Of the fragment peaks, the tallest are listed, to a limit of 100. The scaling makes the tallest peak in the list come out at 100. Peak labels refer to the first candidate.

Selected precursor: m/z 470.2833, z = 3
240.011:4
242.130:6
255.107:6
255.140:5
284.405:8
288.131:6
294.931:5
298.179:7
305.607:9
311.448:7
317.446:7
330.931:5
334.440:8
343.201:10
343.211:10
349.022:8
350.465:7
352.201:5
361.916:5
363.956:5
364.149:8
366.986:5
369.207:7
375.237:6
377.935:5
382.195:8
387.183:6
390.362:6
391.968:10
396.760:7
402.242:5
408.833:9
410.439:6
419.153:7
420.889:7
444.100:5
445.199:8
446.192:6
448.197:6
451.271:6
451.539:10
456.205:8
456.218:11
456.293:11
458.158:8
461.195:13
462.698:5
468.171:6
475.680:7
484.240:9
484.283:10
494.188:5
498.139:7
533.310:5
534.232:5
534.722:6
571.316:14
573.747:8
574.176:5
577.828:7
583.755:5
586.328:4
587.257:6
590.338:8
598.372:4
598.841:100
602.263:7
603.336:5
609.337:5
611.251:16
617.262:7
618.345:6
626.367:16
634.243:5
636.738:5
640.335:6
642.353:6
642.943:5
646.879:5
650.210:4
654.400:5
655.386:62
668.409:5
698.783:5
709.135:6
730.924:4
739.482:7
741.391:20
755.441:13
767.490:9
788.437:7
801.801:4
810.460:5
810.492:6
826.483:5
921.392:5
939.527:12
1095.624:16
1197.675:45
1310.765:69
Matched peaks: 255.140 y2-NH3, 298.179 PSL internal, 343.211 y3, 375.237 b7-H2O(2+), 456.293 y4, 484.240 PSLAD internal, 571.316 y5, 590.338 y11-NH3(2+), 598.841 y11(2+), 609.337 b12-NH3(2+), 642.353 y6, 646.879 y12-NH3(2+), 654.400 b6, 655.386 y12(2+), 739.482 a7, 755.441 y7, 767.490 b7, 939.527 y9, 1095.624 y10
Peptide call: VITRPSLADLAPR (prob. 99%)
Backbone bonds with an ion: 9 of 12
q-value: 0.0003

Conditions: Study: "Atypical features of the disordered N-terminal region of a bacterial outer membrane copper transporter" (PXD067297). Organism(s): Caulobacter vibrioides NA1000. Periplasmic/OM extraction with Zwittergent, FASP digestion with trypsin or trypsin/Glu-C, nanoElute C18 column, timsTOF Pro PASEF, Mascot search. Sample conditions: strain: NA1000; medium: PYE. Digestion of the proteins employed trypsin. The spectra were recorded on timsTOF Pro.